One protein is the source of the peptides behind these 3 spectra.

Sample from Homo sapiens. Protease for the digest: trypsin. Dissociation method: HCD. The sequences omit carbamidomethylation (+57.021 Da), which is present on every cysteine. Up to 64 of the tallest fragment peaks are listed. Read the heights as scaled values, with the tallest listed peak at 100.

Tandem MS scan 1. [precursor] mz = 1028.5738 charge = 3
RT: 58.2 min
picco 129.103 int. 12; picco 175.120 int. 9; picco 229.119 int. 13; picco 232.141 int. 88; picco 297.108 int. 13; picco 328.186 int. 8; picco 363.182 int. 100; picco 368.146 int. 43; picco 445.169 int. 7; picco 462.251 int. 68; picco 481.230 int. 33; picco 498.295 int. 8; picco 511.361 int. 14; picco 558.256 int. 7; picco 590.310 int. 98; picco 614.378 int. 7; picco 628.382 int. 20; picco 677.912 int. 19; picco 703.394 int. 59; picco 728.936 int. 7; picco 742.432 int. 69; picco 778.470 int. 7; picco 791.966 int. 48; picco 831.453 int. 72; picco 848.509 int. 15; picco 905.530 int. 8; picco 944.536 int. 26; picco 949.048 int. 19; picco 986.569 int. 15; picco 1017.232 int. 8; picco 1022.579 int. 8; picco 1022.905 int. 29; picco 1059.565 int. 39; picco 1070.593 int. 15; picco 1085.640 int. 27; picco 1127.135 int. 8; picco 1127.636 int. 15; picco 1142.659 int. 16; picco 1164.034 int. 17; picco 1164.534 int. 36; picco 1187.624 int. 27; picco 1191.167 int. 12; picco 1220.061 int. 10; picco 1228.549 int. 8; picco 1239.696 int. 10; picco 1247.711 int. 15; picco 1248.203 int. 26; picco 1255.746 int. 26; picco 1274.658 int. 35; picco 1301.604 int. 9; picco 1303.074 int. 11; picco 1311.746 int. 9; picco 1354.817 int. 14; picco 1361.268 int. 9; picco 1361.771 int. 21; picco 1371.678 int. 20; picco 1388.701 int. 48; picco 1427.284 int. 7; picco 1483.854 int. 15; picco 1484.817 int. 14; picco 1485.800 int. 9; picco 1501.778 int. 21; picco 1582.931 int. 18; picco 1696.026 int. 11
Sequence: KLGLVFDNVVGIVEVINSQDIQIQVMGR
Est. probability: 0.99
Competing matches: nothing close
What each peak is:
- y1, 175.120
- int(VE), 229.119
- y2, 232.141
- int(VEV), 328.186
- y3, 363.182
- int(NSQD), 445.169
- y4, 462.251
- b5, 511.361
- y5, 590.310
- b12++, 628.382
- b13++, 677.912
- y6, 703.394
- b14++, 742.432
- b15++, 791.966
- y7, 831.453
- b16++, 848.509
- b17++, 905.530
- y8, 944.536
- b18++, 949.048
- b9, 986.569
- prec-H2O+++, 1022.579
- prec-NH3+++, 1022.905
- y9, 1059.565
- b20++, 1070.593
- b10, 1085.640
- b21++, 1127.135
- b21++ isotope, 1127.636
- b11, 1142.659
- y10, 1187.624
- b22++, 1191.167
- b23++, 1247.711
- b23++ isotope, 1248.203
- b12, 1255.746
- y11, 1274.658
- b24++, 1311.746
- b13, 1354.817
- b25++, 1361.268
- b25++ isotope, 1361.771
- y12-NH3, 1371.678
- y12, 1388.701
- b14, 1483.854
- y13, 1501.778
- b15, 1582.931

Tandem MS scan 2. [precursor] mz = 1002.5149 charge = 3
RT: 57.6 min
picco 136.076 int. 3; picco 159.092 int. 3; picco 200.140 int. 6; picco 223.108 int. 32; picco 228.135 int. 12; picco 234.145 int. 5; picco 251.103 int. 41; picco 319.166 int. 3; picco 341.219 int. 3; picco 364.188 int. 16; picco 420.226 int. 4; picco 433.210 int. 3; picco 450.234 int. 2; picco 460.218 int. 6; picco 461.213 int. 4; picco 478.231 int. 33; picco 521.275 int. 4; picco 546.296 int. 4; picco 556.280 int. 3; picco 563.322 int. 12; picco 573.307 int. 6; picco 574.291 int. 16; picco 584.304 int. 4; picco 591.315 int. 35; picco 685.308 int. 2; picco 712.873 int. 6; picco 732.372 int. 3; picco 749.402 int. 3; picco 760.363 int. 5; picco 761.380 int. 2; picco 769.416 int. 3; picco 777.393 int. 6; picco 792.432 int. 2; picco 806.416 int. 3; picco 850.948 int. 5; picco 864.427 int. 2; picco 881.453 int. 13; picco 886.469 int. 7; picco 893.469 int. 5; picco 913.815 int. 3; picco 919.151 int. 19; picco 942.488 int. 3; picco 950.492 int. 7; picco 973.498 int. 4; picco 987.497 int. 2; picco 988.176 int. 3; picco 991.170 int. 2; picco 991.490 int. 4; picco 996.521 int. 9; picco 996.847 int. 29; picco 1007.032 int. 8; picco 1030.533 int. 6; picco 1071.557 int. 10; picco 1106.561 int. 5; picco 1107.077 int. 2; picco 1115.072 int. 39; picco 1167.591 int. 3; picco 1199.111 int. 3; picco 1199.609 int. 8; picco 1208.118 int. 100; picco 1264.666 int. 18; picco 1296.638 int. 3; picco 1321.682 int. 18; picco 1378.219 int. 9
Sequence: SYLNIWSELQAYIKEHHTTGLTWSK
Est. probability: 0.99
Competing matches: nothing close
What each peak is:
- imm(Y), 136.076
- imm(W), 159.092
- int(LN-CO), 200.140
- a2, 223.108
- int(LN), 228.135
- y2, 234.145
- b2, 251.103
- int(LNI), 341.219
- b3, 364.188
- y3, 420.226
- a4, 450.234
- b4-H2O, 460.218
- b4, 478.231
- y4, 521.275
- a5, 563.322
- b5-H2O, 573.307
- b5-NH3, 574.291
- y10++, 584.304
- b5, 591.315
- y12++, 712.873
- a6, 749.402
- b6-NH3, 760.363
- y13++, 769.416
- b6, 777.393
- y7, 792.432
- y14++, 850.948
- b7, 864.427
- y22+++, 881.453
- y15++, 886.469
- y8, 893.469
- y23+++, 919.151
- y16++, 950.492
- y24+++, 973.498
- prec-H2O+++, 996.521
- prec-NH3+++, 996.847
- y17++, 1007.032
- y9, 1030.533
- y18++, 1071.557
- b9, 1106.561
- y19++, 1115.072
- y10, 1167.591
- y20-H2O++, 1199.111
- y20-NH3++, 1199.609
- y20++, 1208.118
- y21++, 1264.666
- y11, 1296.638
- y22++, 1321.682
- y23++, 1378.219

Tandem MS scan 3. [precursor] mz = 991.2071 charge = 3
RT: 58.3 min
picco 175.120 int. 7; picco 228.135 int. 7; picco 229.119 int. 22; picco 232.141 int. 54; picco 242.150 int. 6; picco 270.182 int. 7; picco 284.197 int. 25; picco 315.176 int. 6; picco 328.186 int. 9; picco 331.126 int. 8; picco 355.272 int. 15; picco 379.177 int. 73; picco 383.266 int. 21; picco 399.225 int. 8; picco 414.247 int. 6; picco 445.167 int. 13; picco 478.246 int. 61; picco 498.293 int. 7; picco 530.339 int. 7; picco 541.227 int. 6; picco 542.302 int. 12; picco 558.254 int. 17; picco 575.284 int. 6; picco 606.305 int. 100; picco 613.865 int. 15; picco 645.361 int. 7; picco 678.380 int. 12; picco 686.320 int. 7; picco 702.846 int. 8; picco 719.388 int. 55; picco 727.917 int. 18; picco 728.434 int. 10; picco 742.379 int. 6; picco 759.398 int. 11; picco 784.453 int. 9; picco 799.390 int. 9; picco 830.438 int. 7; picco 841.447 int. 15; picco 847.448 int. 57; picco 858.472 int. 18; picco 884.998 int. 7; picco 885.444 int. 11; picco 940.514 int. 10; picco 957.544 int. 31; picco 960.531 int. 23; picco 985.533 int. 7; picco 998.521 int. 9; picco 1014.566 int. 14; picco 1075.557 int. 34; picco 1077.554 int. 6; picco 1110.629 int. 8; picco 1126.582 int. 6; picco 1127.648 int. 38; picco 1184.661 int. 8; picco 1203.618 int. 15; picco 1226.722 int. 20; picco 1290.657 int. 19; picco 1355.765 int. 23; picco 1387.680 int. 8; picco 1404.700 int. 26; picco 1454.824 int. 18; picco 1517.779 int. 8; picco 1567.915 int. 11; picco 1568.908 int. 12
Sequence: LGLVFDNVVGIVEVINSQDIQIQVM(ox)GR
Est. probability: 0.99
Competing matches: nothing close
What each peak is:
- y1, 175.120
- int(IN), 228.135
- int(VE), 229.119
- y2, 232.141
- int(IQ), 242.150
- int(GLV), 270.182
- b3, 284.197
- y3-CH4SO, 315.176
- int(VEV), 328.186
- int(SQD), 331.126
- a4, 355.272
- y3, 379.177
- b4, 383.266
- int(GIVE), 399.225
- y4-CH4SO, 414.247
- int(NSQD), 445.167
- y4, 478.246
- b5, 530.339
- y5-CH4SO, 542.302
- y5, 606.305
- b6, 645.361
- y12++, 702.846
- y6, 719.388
- b7-NH3, 742.379
- b7, 759.398
- b8-NH3, 841.447
- y7, 847.448
- b8, 858.472
- b9-NH3, 940.514
- b9, 957.544
- y8, 960.531
- prec-NH3+++, 985.533
- b10, 1014.566
- y9, 1075.557
- b11-NH3, 1110.629
- b11, 1127.648
- y10, 1203.618
- b12, 1226.722
- y11, 1290.657
- b13, 1355.765
- y12, 1404.700
- b14, 1454.824
- y13, 1517.779
- b15, 1567.915
- b15 isotope, 1568.908

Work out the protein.
Adenylyl cyclase-associated protein 2 (CAP2, P40123).

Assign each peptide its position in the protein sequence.
SYLNIWSELQAYIKEHHTTGLTWSK (187-211), KLGLVFDNVVGIVEVINSQDIQIQVMGR (380-407), LGLVFDNVVGIVEVINSQDIQIQVMGR (381-407).

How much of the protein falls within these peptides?
53 of 477 residues, which is 11%.